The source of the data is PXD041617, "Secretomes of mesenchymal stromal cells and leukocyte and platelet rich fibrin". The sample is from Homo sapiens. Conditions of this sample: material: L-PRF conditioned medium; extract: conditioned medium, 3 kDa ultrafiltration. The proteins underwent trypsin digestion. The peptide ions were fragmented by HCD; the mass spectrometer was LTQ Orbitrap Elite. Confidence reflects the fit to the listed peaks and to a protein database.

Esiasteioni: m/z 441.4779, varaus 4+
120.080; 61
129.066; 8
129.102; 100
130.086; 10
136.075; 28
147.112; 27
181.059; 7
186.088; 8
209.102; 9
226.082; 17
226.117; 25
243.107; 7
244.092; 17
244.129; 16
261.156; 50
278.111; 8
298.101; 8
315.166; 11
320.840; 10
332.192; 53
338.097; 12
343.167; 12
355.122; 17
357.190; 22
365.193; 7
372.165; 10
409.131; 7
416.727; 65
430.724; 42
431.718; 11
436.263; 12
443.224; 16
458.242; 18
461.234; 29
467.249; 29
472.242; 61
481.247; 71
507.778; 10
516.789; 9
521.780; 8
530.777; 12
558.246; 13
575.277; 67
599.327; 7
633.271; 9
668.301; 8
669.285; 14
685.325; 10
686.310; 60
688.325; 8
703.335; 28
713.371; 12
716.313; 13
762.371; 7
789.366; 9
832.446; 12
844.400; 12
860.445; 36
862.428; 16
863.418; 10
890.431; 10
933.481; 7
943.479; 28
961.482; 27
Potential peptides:
  VKAHYGGFTVQNEANK, probability 0.99
Modifications: none
Chemical formula: C78H119N23O24
Theoretical neutral mass: 1761.8798 Da
Share of listed intensity explained: 74%
Bond coverage: 11 of 15
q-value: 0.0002
Source protein: Fibrinogen beta chain (FGB, P02675)
Observed mass: 1761.882 Da
Order not fixed by the main ion series: V1-H4
Annotated peaks: 120.080 Imm-F, 129.102 y1-H2O, 130.086 y1-NH3, 136.075 Imm-Y, 147.112 y1, 186.088 internal-AN, 209.102 internal-AH, 226.082 internal-NE-H2O, 243.107 internal-QN, 244.092 internal-NE, 244.129 y2-NH3, 261.156 y2, 278.111 internal-YGG, 315.166 y3-NH3, 332.192 y3, 343.167 y6-H2O++, 357.190 b7++, 372.165 internal-AHY, 430.724 b8++, 436.263 b4, 443.224 y4-H2O, 461.234 y4, 472.242 b9-H2O++, 481.247 b9++, 521.780 b10-H2O++, 530.777 b10++, 558.246 y5-NH3, 575.277 y5, 599.327 b5, 685.325 y6-H2O, 686.310 y6-NH3, 703.335 y6, 713.371 b7, 832.446 a8, 860.445 b8, 943.479 b9-H2O, 961.482 b9